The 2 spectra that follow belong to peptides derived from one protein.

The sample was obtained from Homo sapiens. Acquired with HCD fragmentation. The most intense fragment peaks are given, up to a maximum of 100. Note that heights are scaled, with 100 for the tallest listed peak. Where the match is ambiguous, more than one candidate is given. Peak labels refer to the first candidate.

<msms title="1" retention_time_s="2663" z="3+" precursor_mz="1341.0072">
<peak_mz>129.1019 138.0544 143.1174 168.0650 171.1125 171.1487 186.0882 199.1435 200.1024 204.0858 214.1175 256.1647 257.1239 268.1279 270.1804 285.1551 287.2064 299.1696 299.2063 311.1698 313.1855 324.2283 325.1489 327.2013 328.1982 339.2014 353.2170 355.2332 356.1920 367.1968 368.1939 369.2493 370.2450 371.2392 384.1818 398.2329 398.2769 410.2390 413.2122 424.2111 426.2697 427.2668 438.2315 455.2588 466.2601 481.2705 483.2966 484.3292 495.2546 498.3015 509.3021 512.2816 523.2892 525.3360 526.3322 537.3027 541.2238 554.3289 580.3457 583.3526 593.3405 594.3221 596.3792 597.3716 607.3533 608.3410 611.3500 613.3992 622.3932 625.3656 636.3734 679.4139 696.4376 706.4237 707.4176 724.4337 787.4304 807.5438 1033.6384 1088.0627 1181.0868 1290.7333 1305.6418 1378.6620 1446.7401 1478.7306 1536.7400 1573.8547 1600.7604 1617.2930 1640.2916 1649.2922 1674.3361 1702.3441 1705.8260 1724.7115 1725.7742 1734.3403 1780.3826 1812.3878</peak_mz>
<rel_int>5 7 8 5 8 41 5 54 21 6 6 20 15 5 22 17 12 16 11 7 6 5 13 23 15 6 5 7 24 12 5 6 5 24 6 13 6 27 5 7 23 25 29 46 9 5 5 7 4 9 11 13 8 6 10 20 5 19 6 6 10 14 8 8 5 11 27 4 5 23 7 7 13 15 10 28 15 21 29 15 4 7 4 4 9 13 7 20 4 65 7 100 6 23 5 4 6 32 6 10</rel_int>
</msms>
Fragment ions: [(371.2392, "y3 +PRV"), (299.2063, "y5++ +LI"), (807.5438, "y7 +PI"), (1033.6384, "y9 +PE"), (1290.7333, "y11 +QE"), (1573.8547, "y14 +PGE"), (787.4304, "y14++"), (1088.0627, "y19++"), (1181.0868, "y21++ +AD"), (1378.6620, "y24++ +FTM(+15.99)"), (1478.7306, "y26++ +SI"), (1600.7604, "y28++ +ED"), (1649.2922, "y29++ +P"), (1705.8260, "y30++ +I"), (1734.3403, "y31++ +G"), (1812.3878, "y33++ +GV"), (199.1435, "b2 +VV"), (270.1804, "b3 +A"), (455.2588, "b5 +QG"), (554.3289, "b6 +V"), (611.3500, "b7 +G"), (724.4337, "b8 +I"), (1617.2930, "y29-CH4SO++"), (1640.2916, "y29-H2O++"), (1702.3441, "y31-CH4SO++"), (1780.3826, "y33-CH4SO++"), (438.2315, "b5-NH3"), (537.3027, "b6-NH3"), (593.3405, "b7-H2O"), (594.3221, "b7-NH3"), (706.4237, "b8-H2O"), (171.1487, "a2"), (427.2668, "a5"), (526.3322, "a6"), (583.3526, "a7"), (696.4376, "a8"), (143.1174, "int(VA-CO)"), (171.1125, "int(VA)"), (186.0882, "int(QG)"), (200.1024, "int(AQ)"), (214.1175, "int(GVG)"), (257.1239, "int(AQG)"), (285.1551, "int(QGV)"), (299.1696, "int(VAQ)"), (324.2283, "int(PIL)"), (327.2013, "int(GVGI)"), (356.1920, "int(VAQG)"), (541.2238, "int(PGEQE)")]
Assignment: VVAQGVGIPEDSIFTM(+15.99)ADRGEC(+57.02)VPGEQEPEPILIPRV
Conf.: 0.99
Not ruled out: none found

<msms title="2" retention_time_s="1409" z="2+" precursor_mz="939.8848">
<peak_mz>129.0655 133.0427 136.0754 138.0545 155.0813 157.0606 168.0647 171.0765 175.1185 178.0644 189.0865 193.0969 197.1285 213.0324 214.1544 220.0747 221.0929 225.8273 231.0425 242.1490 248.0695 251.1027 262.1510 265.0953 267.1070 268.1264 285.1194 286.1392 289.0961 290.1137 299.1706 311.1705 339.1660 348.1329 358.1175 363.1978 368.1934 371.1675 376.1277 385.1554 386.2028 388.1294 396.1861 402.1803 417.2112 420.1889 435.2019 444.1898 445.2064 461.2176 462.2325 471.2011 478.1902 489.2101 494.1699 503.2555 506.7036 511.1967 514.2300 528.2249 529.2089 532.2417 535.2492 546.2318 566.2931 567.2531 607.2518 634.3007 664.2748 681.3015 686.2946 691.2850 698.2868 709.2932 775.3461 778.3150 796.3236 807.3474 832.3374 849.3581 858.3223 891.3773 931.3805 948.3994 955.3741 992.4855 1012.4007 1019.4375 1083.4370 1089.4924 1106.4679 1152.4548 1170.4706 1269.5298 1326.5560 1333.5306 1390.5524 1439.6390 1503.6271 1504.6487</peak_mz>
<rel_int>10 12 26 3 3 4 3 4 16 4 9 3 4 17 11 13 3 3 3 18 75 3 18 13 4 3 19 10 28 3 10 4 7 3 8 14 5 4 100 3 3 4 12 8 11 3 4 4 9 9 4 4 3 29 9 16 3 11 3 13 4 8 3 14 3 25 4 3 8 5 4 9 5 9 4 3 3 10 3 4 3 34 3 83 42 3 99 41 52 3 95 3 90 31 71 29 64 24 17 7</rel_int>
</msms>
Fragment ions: [(175.1185, "y1 +R"), (262.1510, "y2 +S"), (363.1978, "y3 +T"), (567.2531, "y5 +GM(+15.99)"), (698.2868, "y6 +M"), (858.3223, "y7 +C(+57.02)"), (955.3741, "y8 +P"), (478.1902, "y8++"), (1012.4007, "y9 +G"), (506.7036, "y9++"), (1083.4370, "y10 +A"), (1170.4706, "y11 +S"), (1333.5306, "y12 +Y"), (1390.5524, "y13 +G"), (1503.6271, "y14 +L"), (248.0695, "b2 +SC(+57.02)"), (376.1277, "b3 +Q"), (489.2101, "b4 +L"), (546.2318, "b5 +G"), (709.2932, "b6 +Y"), (796.3236, "b7 +S"), (503.2555, "y5-CH4SO"), (634.3007, "y6-CH4SO"), (891.3773, "y8-CH4SO"), (948.3994, "y9-CH4SO"), (1019.4375, "y10-CH4SO"), (1106.4679, "y11-CH4SO"), (1152.4548, "y11-H2O"), (1269.5298, "y12-CH4SO"), (1326.5560, "y13-CH4SO"), (1439.6390, "y14-CH4SO"), (807.3474, "y15-H2O++"), (358.1175, "b3-H2O"), (471.2011, "b4-H2O"), (528.2249, "b5-H2O"), (529.2089, "b5-NH3"), (691.2850, "b6-H2O"), (778.3150, "b7-H2O"), (849.3581, "b8-H2O"), (220.0747, "a2"), (348.1329, "a3"), (461.2176, "a4"), (681.3015, "a6"), (931.3805, "prec-NH3++"), (129.0655, "int(AG)"), (155.0813, "int(GP)"), (171.0765, "int(TS-H2O)"), (189.0865, "int(TS)"), (193.0969, "int(GY-CO)"), (214.1544, "int(QL-CO)"), (221.0929, "int(GY)"), (242.1490, "int(QL)"), (251.1027, "int(YS)"), (289.0961, "int(C(+57.02)Q)"), (299.1706, "int(QLG)"), (402.1803, "int(C(+57.02)QL)"), (462.2325, "int(QLGY)"), (133.0427, "immonium C(cam)"), (136.0754, "immonium Y")]
Assignment: SC(+57.02)QLGYSAGPC(+57.02)MGM(+15.99)TSR
Conf.: 0.98
Not ruled out: none found

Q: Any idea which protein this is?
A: Protein AMBP (AMBP, P02760).

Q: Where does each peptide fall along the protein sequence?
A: VVAQGVGIPEDSIFTMADRGECVPGEQEPEPILIPRV (167-203), SCQLGYSAGPCMGMTSR (230-246).

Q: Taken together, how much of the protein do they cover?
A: They cover 15% of the protein, 54 of its 352 residues.